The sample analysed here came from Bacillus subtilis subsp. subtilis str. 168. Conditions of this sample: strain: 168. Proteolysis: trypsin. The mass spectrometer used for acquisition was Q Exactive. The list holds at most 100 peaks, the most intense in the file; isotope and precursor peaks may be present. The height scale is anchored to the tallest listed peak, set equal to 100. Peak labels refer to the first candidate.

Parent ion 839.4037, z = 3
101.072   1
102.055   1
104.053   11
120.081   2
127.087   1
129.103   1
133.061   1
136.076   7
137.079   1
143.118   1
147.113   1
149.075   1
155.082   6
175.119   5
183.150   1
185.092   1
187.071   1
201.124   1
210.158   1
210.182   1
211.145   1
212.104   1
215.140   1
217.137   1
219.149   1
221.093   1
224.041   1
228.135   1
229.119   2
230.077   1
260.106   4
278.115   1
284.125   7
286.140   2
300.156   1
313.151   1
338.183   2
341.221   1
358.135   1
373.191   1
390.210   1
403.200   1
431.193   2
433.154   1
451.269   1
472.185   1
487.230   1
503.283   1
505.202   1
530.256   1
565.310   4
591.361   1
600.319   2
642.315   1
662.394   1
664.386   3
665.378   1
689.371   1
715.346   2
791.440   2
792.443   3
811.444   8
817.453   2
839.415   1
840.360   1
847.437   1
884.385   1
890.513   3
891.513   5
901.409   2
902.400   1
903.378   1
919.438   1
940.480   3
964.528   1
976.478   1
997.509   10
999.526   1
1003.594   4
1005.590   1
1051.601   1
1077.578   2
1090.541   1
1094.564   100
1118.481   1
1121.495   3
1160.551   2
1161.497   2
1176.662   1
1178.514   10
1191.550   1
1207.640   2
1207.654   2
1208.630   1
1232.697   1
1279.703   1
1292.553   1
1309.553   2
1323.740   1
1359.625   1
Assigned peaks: 175.119 = y1+ +R, 338.183 = y2+ +Y, 451.269 = y3+ +L, 565.310 = y4+ +N, 664.386 = y5+ +V, 811.444 = y6+ +F, 940.480 = y7+ +E, 997.509 = y8+ +G, 1094.564 = y9+ +P, 1207.654 = y10+ +L, 260.106 = b2+ +MQ, 373.191 = b3+ +L, 487.230 = b4+ +N, 600.319 = b5+ +L, 715.346 = b6+ +D, 901.409 = b8+ +GE, 1121.495 = b10+ +YG, 1178.514 = b11+ +G, 1309.553 = b12+ +M, 884.385 = b8-NH3+, 1161.497 = b11-NH3+, 127.087 = int(PG-CO), 155.082 = int(PG), 183.150 = int(LP-CO), 187.071 = int(GE), 201.124 = int(LD-CO), 211.145 = int(LP), 221.093 = int(YG), 228.135 = int(LN), 229.119 = int(LD), 278.115 = int(YGG), 284.125 = int(PGE), 286.140 = int(LDG), 341.221 = int(LNL), 431.193 = int(PGEF), 101.072 = Imm-Q, 102.055 = Imm-E, 104.053 = Imm-M, 120.081 = Imm-F, 136.076 = Imm-Y, 137.079 = Imm-Y iso1
Call: MQLNLDGEYGGMLPGEFVNLYR (0.99)
Modifications: none; Monoisotopic mass: 2515.1876 Da; Error: +0.7 ppm; Intensity explained: 77%; Bond coverage: 18 of 21; Protein's organism: Bacillus subtilis